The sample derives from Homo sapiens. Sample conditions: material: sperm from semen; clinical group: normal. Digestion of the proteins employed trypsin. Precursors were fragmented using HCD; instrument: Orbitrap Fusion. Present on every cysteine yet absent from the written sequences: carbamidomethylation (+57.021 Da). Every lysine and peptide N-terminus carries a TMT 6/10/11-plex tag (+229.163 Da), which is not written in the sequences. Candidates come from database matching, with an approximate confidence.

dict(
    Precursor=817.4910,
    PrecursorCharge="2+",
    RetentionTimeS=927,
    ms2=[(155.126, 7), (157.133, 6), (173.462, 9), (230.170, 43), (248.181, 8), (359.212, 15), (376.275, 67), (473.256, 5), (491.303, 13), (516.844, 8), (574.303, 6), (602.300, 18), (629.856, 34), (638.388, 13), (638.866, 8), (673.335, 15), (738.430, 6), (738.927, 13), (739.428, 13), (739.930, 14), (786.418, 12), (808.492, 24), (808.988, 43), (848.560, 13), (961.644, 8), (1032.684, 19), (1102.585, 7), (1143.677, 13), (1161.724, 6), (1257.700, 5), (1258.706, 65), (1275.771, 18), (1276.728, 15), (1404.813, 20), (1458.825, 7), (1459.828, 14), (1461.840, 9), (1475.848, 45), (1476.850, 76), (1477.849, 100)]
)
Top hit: ENEALKDK
Certainty: very strong, 99%
Other contenders: -
PTMs: only the fixed ones | Monoisotopic mass: 1632.9655 Da | Mass error: +1.2 ppm | Matched intensity: 54% | Backbone bonds with an ion: 7 of 7 | Taxon: Homo sapiens
Fragment annotation:
y1	376.275
y2	491.303
y3	848.560
y4	961.644
y5	1032.684
y5 2+	516.844
y6	1161.724
y7	1275.771
y7 2+	638.388
b1	359.212
b2	473.256
b3	602.300
b4	673.335
b5	786.418
b6	1143.677
b7	1258.706
b7 2+	629.856
a3	574.303
precursor-H2O 2+	808.492
intact tag	230.170
precursor-H2O 2+ isotope	808.988